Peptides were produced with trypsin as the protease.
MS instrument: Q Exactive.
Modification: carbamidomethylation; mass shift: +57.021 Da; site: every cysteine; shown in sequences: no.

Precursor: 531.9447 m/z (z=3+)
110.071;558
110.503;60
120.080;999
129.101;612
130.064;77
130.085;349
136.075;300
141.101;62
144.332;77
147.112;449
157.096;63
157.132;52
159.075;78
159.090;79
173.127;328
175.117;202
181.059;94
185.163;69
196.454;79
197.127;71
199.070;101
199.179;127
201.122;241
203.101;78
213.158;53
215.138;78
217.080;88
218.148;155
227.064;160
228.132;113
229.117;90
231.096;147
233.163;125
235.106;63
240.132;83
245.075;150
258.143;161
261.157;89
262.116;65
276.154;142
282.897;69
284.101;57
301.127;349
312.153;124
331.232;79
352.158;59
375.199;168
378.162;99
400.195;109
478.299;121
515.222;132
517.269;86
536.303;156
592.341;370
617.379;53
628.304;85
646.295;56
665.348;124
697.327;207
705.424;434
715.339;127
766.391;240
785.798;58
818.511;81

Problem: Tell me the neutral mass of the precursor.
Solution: That works out to 1592.812 Da: (m/z − 1.00728) × 3.

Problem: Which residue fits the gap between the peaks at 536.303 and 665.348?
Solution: Observed difference: 129.045. Matching residue: glutamate (E). Residue mass: 129.043.

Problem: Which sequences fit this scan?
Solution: YHVDLSLTEFIEK
Certainty: secure

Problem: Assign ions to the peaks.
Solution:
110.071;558 imm. H
110.503;60 ?
120.080;999 imm. F
129.101;612 y1-H2O
130.064;77 ?
130.085;349 y1-NH3
136.075;300 imm. Y
141.101;62 ?
144.332;77 ?
147.112;449 y1
157.096;63 ?
157.132;52 ?
159.075;78 ?
159.090;79 ?
173.127;328 int(LS-CO)
175.117;202 ?
181.059;94 ?
185.163;69 ?
196.454;79 ?
197.127;71 int(LT-H2O)
199.070;101 ?
199.179;127 ?
201.122;241 int(LS)
203.101;78 int(TE-CO)
213.158;53 ?
215.138;78 int(LT)
217.080;88 ?
218.148;155 ?
227.064;160 ?
228.132;113 ?
229.117;90 int(DL)
231.096;147 int(TE)
233.163;125 int(FI-CO)
235.106;63 ?
240.132;83 ?
245.075;150 ?
258.143;161 y2-H2O
261.157;89 int(FI)
262.116;65 ?
276.154;142 y2
282.897;69 ?
284.101;57 ?
301.127;349 b2
312.153;124 ?
331.232;79 ?
352.158;59 int(HVD)
375.199;168 ?
378.162;99 int(TEF)
400.195;109 b3
478.299;121 ?
515.222;132 b4
517.269;86 ?
536.303;156 y4
592.341;370 ?
617.379;53 ?
628.304;85 b5
646.295;56 ?
665.348;124 y5
697.327;207 b6-H2O
705.424;434 ?
715.339;127 b6
766.391;240 y6
785.798;58 ?
818.511;81 ?

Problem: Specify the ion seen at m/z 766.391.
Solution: The m/z 766.391 peak is y6, meaning the last 6 residues (TEFIEK), charge 1+.

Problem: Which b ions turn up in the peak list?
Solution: b2, b3, b4, b5 and b6.

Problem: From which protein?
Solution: Lysine--tRNA ligase (KARS1, A0A671XKX2), residues 119 to 131.

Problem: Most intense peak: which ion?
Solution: It is imm. F at m/z 120.080: the immonium ion of phenylalanine.